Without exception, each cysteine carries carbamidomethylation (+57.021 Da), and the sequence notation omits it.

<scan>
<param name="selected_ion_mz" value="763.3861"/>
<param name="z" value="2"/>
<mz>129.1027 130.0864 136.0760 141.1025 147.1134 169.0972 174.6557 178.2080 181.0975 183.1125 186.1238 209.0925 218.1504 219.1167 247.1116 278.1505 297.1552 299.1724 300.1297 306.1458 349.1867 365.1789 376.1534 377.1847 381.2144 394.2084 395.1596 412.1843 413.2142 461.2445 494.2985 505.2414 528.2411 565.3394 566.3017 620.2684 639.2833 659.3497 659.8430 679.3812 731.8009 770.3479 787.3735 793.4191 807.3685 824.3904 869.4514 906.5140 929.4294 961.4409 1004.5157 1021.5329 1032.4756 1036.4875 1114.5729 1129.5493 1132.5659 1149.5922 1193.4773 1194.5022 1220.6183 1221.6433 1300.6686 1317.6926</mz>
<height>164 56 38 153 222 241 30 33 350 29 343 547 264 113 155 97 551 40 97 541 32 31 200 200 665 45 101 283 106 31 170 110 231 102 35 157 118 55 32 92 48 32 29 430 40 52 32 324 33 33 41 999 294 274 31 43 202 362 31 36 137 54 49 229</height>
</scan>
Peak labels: 129.1027 -> y1-H2O+; 130.0864 -> y1-NH3+; 136.0760 -> immonium Y; 141.1025 -> internal-PA-CO; 147.1134 -> y1+; 169.0972 -> internal-PA; 181.0975 -> a2+; 209.0925 -> b2+; 218.1504 -> y2+; 278.1505 -> a3+; 297.1552 -> internal-PAQ; 299.1724 -> internal-NAI; 300.1297 -> internal-NNA; 306.1458 -> b3+; 349.1867 -> a4+; 377.1847 -> b4+; 381.2144 -> y3+; 394.2084 -> internal-PPAQ; 412.1843 -> internal-PAQD; 413.2142 -> internal-LNNA; 494.2985 -> y4+; 505.2414 -> b5+; 565.3394 -> y5+; 620.2684 -> b6+; 659.3497 -> y12++; 679.3812 -> y6+; 793.4191 -> y7+; 906.5140 -> y8+; 961.4409 -> b9+; 1004.5157 -> y9-NH3+; 1021.5329 -> y9+; 1032.4756 -> b10+; 1132.5659 -> y10-NH3+; 1149.5922 -> y10+; 1300.6686 -> y12-NH3+; 1317.6926 -> y12+
Peptide: [Gln->pyro-Glu]-QPPAQDLNNAIYAK
Confidence in the match: near certain, 99%
Could also be: -
Chemical formula: C68H104N18O22
Calculated mass: 1524.7573 Da
Error: +0.3 ppm
Matched intensity: 78%
Bond coverage: 12 of 13
Precursor neutral mass: 1524.758 Da

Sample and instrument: Species in the dataset: Spodoptera frugiperda and Trichoplusia ni. Conditions of this sample: strain: High Five; material: cells; extract: tryptic peptides, high pH reversed-phase prefractionated; method: MaxQuant Andromeda peak list, HCD FTMS. Protease: trypsin. Peaks come from MaxQuant's processed lists, in which most multiply charged fragments are given as 1+.